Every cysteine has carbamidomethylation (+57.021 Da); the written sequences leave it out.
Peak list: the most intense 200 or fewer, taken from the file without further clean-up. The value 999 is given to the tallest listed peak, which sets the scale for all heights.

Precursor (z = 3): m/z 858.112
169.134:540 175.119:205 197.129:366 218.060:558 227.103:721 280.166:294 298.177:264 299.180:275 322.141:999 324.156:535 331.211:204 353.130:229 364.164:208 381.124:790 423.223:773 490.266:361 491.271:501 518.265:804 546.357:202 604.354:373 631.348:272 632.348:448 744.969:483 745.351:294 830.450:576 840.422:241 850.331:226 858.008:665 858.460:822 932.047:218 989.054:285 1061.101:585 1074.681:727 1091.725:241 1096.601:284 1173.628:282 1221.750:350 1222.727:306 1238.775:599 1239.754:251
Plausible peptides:
1. CGYAGSN[+0.9840]FPEHIFPALVGRPIIR: 55%
Precursor neutral mass: 2571.314 Da
Identified fragments: 381.124 is b3, 1074.681 is y10-NH3, 1238.775 is y11, 1061.101 is y19++, 218.060 is b2, 744.969 is y13++, 1221.750 is y11-NH3, 989.054 is y17++, 1096.601 is y20++, 1091.725 is y10, 353.130 is a3, 364.164 is internal PEH, 175.119 is y1, 546.357 is y10++

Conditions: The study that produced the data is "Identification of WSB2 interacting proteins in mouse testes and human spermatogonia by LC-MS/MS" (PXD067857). The study covers Homo sapiens and Mus musculus. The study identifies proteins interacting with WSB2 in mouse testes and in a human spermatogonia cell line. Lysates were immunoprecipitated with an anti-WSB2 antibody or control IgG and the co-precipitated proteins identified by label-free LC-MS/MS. Conditions of this sample: material: testis lysate; treatment: anti-WSB2 pull-down. Proteins were cut into peptides with trypsin. MS instrument: Orbitrap Fusion Lumos. Processing: isotope clusters collapsed and converted to charge 1; other peaks left as measured.